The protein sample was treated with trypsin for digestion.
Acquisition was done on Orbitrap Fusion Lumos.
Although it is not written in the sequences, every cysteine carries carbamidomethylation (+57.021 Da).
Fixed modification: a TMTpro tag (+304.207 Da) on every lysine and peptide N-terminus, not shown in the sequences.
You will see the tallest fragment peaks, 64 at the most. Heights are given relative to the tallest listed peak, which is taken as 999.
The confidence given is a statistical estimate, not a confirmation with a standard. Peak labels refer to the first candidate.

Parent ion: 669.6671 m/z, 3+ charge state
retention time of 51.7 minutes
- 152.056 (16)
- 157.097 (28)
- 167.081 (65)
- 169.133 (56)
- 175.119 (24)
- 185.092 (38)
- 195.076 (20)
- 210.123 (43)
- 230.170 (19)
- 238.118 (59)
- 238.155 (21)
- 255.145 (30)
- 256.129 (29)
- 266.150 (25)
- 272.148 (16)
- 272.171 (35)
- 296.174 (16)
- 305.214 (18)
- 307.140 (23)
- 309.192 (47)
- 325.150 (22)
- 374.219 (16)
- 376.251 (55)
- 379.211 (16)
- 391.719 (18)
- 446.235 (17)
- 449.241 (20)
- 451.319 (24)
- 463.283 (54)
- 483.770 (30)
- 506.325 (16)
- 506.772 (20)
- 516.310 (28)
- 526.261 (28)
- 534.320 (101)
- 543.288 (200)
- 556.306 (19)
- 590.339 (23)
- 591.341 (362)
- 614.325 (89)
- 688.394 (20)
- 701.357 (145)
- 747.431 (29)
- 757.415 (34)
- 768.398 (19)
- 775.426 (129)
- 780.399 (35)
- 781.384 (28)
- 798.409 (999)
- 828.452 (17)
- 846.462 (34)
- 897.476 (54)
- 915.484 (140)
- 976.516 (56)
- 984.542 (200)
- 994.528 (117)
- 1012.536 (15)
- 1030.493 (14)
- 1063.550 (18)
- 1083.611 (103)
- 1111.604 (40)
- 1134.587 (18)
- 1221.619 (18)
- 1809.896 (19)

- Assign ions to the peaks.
  175.119 [y1], 272.171 [y2], 446.235 [y4], 543.288 [y5], 272.148 [y5²⁺], 614.325 [y6], 701.357 [y7], 798.409 [y8], 897.476 [y9], 449.241 [y9²⁺], 994.528 [y10], 376.251 [b1], 463.283 [b2], 534.320 [b3], 591.341 [b4], 688.394 [b5], 775.426 [b6], 846.462 [b7], 255.145 [y2-NH3], 526.261 [y5-NH3], 780.399 [y8-H2O], 781.384 [y8-NH3], 976.516 [y10-H2O], 1063.550 [y11-H3PO4], 1134.587 [y12-H3PO4], 1221.619 [y13-H3PO4], 516.310 [b3-H2O], 757.415 [b6-H2O], 828.452 [b7-H2O], 915.484 [b8-H3PO4], 1012.536 [b9-H3PO4], 1111.604 [b10-H3PO4], 506.325 [a3], 747.431 [a6], 157.097 [internal PS-CO], 167.081 [internal PS-H2O], 185.092 [internal PS], 238.118 [internal PSA-H2O], 256.129 [internal PSA], 305.214 [intact tag]

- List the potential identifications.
  ASAGPSAS(ph)PVPSAPSSPR
Conf.: very strong, 99%

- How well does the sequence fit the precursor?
  m/z calculated: 669.6671. Resulting error: 0.0 ppm.

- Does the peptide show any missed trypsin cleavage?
  No missed sites.

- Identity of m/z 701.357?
  m/z 701.357: y7, the last 7 residues (SAPSSPR), charge 1+.

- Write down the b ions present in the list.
  b1, b2, b3, b4, b5, b6 and b7.